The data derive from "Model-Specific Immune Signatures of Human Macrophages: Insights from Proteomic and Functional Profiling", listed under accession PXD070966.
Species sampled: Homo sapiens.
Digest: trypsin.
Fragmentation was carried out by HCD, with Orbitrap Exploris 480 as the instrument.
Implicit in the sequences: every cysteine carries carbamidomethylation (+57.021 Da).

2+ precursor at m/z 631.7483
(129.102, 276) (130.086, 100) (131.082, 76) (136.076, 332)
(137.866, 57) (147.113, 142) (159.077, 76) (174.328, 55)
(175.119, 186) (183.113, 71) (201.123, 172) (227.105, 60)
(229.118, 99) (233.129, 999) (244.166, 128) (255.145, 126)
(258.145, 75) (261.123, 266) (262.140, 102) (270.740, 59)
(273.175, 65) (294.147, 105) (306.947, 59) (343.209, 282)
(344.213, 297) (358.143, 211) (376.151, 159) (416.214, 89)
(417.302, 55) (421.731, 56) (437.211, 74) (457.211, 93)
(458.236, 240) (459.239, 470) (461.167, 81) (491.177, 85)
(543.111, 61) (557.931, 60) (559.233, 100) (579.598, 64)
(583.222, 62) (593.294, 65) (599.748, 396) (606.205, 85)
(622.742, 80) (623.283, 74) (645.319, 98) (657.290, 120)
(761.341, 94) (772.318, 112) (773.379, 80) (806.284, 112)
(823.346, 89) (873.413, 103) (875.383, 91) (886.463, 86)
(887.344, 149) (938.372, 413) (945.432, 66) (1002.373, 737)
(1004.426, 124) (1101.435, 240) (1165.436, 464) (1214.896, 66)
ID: PYDDDAEYM(+15.99)K
Confidence in the match: 99%
Mods: oxidation on M9
Molecular formula: C54H75N11O22S
Monoisotopic mass: 1261.4809 Da
Error: +0.9 ppm
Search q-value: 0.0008
Precursor neutral mass: 1261.482 Da
Residues the ladder does not order: A6-E7
Matched peaks: 147.113 y1 +K, 294.147 y2 +M(+15.99), 457.211 y3 +Y, 657.290 y5 +AE, 772.318 y6 +D, 887.344 y7 +D, 1002.373 y8 +D, 1165.436 y9 +Y, 583.222 y9(2+), 261.123 b2 +PY, 376.151 b3 +D, 491.177 b4 +D, 606.205 b5 +D, 806.284 b7 +AE, 129.102 y1-18, 130.086 y1-17, 593.294 y5-64, 823.346 y7-64, 938.372 y8-64, 1101.435 y9-64, 358.143 b3-18, 233.129 a2, 599.748 p-64(2+), 622.742 p-18(2+), 136.076 immonium Y